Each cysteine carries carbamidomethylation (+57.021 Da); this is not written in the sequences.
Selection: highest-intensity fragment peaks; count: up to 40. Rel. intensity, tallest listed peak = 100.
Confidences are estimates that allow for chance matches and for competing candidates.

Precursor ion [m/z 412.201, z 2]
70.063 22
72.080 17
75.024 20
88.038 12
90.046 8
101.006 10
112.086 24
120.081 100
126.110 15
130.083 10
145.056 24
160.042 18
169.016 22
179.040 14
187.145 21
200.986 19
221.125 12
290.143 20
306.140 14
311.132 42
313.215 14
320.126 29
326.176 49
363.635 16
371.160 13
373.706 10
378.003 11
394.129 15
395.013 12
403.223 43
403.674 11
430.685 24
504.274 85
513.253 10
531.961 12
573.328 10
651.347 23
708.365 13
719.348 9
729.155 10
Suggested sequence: DGFTLDR, probability 0.99
Monoisotopic mass: 822.3872 Da
Cleavages seen: 5 of 6
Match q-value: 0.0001
From protein: FAD-dependent oxidoreductase (crtI, I3R2P9)
Species: Haloferax mediterranei
Precursor neutral mass: 822.387 Da
Residues whose order the peaks leave open: D6-R7
Assigned peaks:
70.063 22 none
72.080 17 none
75.024 20 none
88.038 12 a1
90.046 8 none
101.006 10 none
112.086 24 imm R-NH3
120.081 100 imm F
126.110 15 none
130.083 10 none
145.056 24 none
160.042 18 none
169.016 22 none
179.040 14 none
187.145 21 none
200.986 19 none
221.125 12 none
290.143 20 y2
306.140 14 none
311.132 42 none
313.215 14 none
320.126 29 b3
326.176 49 y5 2+
363.635 16 none
371.160 13 none
373.706 10 none
378.003 11 none
394.129 15 none
395.013 12 none
403.223 43 y3
403.674 11 none
430.685 24 none
504.274 85 y4
513.253 10 none
531.961 12 none
573.328 10 none
651.347 23 y5
708.365 13 y6
719.348 9 none
729.155 10 none

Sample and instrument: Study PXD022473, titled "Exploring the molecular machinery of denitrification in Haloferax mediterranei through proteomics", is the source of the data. Sample origin: Haloferax mediterranei ATCC 33500. Experimental condition: strain: R-4 (ATCC 33500); material: membrane fraction (detergent micelles); genotype: wild type; treatment: anaerobic with 50 mM nitrate (denitrifying); time: 6 days anaerobic incubation; medium: 20% salt water with 0.5% yeast extract; extract: Triton X-100 solubilised membrane proteins; method: reversed-phase peptide LC, positive ESI QTOF, Auto MS/MS. Digestion enzyme: trypsin. Fragmentation method: CID.